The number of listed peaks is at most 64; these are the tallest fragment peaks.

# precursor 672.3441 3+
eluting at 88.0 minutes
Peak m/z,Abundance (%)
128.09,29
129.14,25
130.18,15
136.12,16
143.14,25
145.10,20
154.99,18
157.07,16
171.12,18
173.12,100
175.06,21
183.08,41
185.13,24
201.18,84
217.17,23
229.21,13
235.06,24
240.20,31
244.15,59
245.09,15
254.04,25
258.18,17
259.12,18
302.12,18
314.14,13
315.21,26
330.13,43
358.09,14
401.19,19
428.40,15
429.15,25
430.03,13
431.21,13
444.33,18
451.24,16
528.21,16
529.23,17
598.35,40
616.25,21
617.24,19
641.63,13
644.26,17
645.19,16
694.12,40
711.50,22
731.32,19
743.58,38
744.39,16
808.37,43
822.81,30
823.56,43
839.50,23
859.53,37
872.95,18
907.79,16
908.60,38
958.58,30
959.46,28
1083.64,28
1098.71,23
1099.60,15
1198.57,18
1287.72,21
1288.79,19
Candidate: VTAEEVVDDVVKDTAEAPK (secure, 99%)
Formula: C86H143N21O34
Calculated mass: 2014.0106 Da
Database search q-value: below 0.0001
Species: Mycolicibacterium smegmatis
Precursor neutral mass: 2014.010 Da
Peak annotations: 173.12 -> a2, 183.08 -> b2-H2O, 201.18 -> b2, 244.15 -> y2, 258.18 -> y5²⁺, 315.21 -> y3, 401.19 -> b4, 444.33 -> y4, 529.23 -> b10²⁺ or y10²⁺, 598.35 -> y6-H2O, 616.25 -> y6, 644.26 -> y12²⁺, 694.12 -> y13²⁺, 731.32 -> y7, 743.58 -> y14²⁺, 808.37 -> y15²⁺, 859.53 -> y8, 1287.72 -> y12, 1288.79 -> y12 iso1

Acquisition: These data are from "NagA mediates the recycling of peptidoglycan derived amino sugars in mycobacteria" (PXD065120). Organism of origin: Mycolicibacterium smegmatis. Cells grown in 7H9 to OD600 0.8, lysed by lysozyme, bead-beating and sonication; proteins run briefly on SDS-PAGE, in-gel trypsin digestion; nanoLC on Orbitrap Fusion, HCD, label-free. Experimental condition: material: whole cells; medium: Middlebrook 7H9; time: mid-exponential phase (OD600 0.8); genotype: nagA deletion mutant. Protease for the digest: trypsin. Instrument used: Orbitrap Fusion. MS2 resolution: low (0.5 m/z tolerance).